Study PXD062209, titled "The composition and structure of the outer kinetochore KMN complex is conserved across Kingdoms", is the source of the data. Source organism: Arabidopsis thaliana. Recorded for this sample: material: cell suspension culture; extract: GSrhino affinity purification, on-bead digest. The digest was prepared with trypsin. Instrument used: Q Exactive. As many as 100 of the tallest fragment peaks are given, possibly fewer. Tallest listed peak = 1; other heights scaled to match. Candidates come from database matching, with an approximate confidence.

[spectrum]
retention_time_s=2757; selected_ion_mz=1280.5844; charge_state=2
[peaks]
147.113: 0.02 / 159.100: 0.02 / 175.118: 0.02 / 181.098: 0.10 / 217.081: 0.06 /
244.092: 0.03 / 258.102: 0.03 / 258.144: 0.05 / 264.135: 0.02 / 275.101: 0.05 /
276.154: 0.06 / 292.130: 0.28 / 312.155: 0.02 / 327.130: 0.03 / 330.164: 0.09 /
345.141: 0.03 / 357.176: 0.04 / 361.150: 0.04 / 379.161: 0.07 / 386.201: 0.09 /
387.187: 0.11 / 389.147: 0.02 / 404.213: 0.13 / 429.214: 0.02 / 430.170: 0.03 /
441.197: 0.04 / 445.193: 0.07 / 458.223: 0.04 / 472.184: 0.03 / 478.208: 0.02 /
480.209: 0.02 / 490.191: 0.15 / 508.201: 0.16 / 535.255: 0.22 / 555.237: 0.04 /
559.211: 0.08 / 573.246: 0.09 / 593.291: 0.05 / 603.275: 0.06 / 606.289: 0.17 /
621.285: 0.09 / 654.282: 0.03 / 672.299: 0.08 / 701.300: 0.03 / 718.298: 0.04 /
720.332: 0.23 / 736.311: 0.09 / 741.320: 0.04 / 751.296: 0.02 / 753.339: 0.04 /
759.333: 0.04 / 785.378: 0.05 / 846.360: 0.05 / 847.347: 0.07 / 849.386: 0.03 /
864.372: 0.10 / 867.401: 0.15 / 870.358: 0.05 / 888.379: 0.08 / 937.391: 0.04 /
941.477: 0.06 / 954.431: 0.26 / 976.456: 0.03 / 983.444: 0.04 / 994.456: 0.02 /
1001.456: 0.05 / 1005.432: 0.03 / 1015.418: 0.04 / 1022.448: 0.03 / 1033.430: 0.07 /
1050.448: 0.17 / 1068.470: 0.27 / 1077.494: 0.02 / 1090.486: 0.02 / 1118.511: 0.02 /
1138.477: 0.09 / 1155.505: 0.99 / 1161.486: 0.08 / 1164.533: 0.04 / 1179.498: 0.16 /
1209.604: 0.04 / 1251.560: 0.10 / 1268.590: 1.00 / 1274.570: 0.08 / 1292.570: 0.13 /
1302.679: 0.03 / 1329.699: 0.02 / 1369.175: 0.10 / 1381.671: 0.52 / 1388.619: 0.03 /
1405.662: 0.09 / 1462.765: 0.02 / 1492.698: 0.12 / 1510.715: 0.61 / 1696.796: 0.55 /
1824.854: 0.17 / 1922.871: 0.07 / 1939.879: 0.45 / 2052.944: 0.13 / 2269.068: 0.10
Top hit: YQSEIDQWEILSNSFNAMQEK (prob. 99%)
Molecular formula: C112H166N28O39S
Calculated monoisotopic mass: 2559.1588 Da
Share of listed intensity explained: 86%
Bond coverage: 19 of 20
Measured neutral mass: 2559.154 Da
Peak assignments: y1 = 147.11; y2 = 276.15; y3 = 404.21; y4 = 535.26; y5 = 606.29; y6 = 720.33; y7 = 867.40; y8 = 954.43; y9 = 1068.47; y10 = 1155.51; y11 = 1268.59; y12 = 1381.67; y13 = 1510.72; y14 = 1696.80; y15 = 1824.85; y16 = 1939.88; y17 = 2052.94; b2 = 292.13; b3 = 379.16; b4 = 508.20; b5 = 621.29; b6 = 736.31; b7 = 864.37; b8 = 1050.45; b9 = 1179.50; b10 = 1292.57; b11 = 1405.66; b12 = 1492.70; y2-H2O = 258.14; y3-H2O = 386.20; y3-NH3 = 387.19; y7-H2O = 849.39; y10-NH3 = 1138.48; y11-NH3 = 1251.56; y16-NH3 = 1922.87; b2-NH3 = 275.10; b3-H2O = 361.15; b4-H2O = 490.19; b5-H2O = 603.28; b6-H2O = 718.30; b7-H2O = 846.36; b7-NH3 = 847.35; b8-NH3 = 1033.43; b9-H2O = 1161.49; b10-H2O = 1274.57; b11-NH3 = 1388.62; a2 = 264.14; a4 = 480.21; a5 = 593.29; a8 = 1022.45; int(SE) = 217.08; int(DQ) = 244.09; int(SEI-H2O) = 312.16; int(QSE-H2O) = 327.13; int(SEI) = 330.16; int(QSE) = 345.14; int(IDQ) = 357.18; int(MQE) = 389.15; int(WEI) = 429.21; int(DQW) = 430.17; int(SEID) = 445.19; int(QSEI) = 458.22; int(DQWE) = 559.21